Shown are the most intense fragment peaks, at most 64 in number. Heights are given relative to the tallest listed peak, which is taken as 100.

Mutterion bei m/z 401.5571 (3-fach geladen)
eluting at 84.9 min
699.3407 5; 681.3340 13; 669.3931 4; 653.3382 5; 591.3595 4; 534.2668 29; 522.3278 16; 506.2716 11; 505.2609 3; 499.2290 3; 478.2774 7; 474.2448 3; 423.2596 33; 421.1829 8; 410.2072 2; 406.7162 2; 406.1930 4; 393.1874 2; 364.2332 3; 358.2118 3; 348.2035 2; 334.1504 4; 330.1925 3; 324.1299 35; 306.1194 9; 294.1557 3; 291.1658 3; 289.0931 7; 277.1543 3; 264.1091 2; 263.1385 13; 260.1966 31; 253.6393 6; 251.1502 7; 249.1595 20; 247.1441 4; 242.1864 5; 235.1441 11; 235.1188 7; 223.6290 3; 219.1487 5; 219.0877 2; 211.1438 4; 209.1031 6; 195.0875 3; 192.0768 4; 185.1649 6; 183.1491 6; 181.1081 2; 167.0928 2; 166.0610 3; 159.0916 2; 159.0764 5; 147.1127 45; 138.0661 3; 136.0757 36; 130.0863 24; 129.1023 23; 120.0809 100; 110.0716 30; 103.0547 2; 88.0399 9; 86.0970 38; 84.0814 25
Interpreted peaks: 84.0814 [K-NH3 immonium]; 86.0970 [L/I immonium]; 88.0399 [a1+]; 110.0716 [H immonium]; 120.0809 [F immonium]; 129.1023 [y1-H2O+]; 130.0863 [y1-NH3+]; 136.0757 [Y immonium]; 147.1127 [y1+]; 159.0764 [a2+]; 181.1081 [internal AH-CO]; 183.1491 [internal PL-CO]; 209.1031 [internal AH]; 211.1438 [internal PL]; 219.1487 [internal FV-CO]; 235.1188 [internal HP]; 235.1441 [internal VY-CO]; 242.1864 [y2-H2O+]; 247.1441 [internal FV]; 249.1595 [internal YL-CO]; 260.1966 [y2+]; 263.1385 [internal VY]; 277.1543 [internal YL]; 306.1194 [b3-H2O+]; 324.1299 [b3+]; 348.2035 [internal HPL]; 358.2118 [internal PLF]; 393.1874 [a4+]; 410.2072 [internal FVY]; 421.1829 [b4+]; 423.2596 [y3+]; 506.2716 [a5+]; 522.3278 [y4+]; 534.2668 [b5+]; 653.3382 [a6+]; 669.3931 [y5+]; 681.3340 [b6+]
Rank 1: DAHPLFVYLK
Conf.: near certain, 99%
Modifications: none
Theoretical neutral mass: 1201.6495 Da
Error: -0.1 ppm
Explained intensity: 87%
Cleavages seen: 7 of 9
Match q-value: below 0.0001
Source protein: Glutathione peroxidase (GPX, E6ZG62)
Protein positions: 63-72
Order taken from the database: D1-H3

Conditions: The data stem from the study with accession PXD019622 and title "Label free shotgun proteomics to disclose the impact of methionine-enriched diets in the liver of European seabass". This sample is of Dicentrarchus labrax origin. Recorded for this sample: material: liver; time: 85 days of feeding. Proteins were subjected to digestion with trypsin. Run on Q Exactive.